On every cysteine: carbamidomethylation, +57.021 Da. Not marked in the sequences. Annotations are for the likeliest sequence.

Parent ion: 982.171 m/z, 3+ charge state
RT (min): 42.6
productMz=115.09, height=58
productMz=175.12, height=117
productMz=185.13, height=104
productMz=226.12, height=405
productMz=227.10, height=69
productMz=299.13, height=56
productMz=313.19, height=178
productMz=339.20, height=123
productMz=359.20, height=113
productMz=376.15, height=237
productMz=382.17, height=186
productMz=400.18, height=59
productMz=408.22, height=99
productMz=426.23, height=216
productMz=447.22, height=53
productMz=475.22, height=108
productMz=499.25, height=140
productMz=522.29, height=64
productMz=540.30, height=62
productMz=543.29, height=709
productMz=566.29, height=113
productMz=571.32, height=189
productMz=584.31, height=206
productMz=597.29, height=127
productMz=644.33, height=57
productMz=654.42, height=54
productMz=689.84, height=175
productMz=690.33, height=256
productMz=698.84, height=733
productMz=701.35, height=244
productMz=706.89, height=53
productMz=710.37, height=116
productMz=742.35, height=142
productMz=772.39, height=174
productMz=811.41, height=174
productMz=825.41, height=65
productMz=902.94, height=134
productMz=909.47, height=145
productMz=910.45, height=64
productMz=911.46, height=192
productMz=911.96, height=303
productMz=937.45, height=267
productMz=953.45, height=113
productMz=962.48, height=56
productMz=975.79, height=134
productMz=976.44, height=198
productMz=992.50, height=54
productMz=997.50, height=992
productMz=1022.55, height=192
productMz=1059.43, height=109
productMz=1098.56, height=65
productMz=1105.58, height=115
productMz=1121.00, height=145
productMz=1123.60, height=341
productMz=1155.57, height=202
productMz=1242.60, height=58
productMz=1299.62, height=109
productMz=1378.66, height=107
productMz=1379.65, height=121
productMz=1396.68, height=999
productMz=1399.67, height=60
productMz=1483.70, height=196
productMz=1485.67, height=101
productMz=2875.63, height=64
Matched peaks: 175.12 y1; 359.20 y3; 543.29 y5; 644.33 y6; 701.35 y7; 772.39 y8; 997.50 y10; 499.25 y10^2; 1098.56 y11; 1155.57 y12; 1242.60 y13; 1299.62 y14; 1396.68 y15; 698.84 y15^2; 1483.70 y16; 742.35 y16^2; 911.46 y19^2; 185.13 b2; 313.19 b3; 584.31 b6; 909.47 b9; 1022.55 b10; 1123.60 b11; 1378.66 y15-H2O; 1379.65 y15-NH3; 689.84 y15-H2O^2; 690.33 y15-NH3^2; 902.94 y19-NH3^2; 953.45 y20-NH3^2; 566.29 b6-H2O; 1105.58 b11-H2O; 226.12 QP internal; 227.10 PE internal; 299.13 PGSG internal; 339.20 PQL internal; 400.18 QPSS internal; 426.23 PQLS internal; 540.30 PEVLT internal; 597.29 PSSPEV internal; 911.96 y19^2 M+1
Proposed sequence: LAQPSSPEVLTPQLSPGSGTPQAGTPSPSR (0.99)
Share of listed intensity explained: 77% | Backbone bonds with an ion: 19 of 29 | From protein: Reticulon-2 (RTN2, O75298) | Residues: 194-223 | Measured neutral mass: 2943.491 Da

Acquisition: The origin of the sample is Homo sapiens. Proteins were digested with trypsin. Fragmentation method: HCD.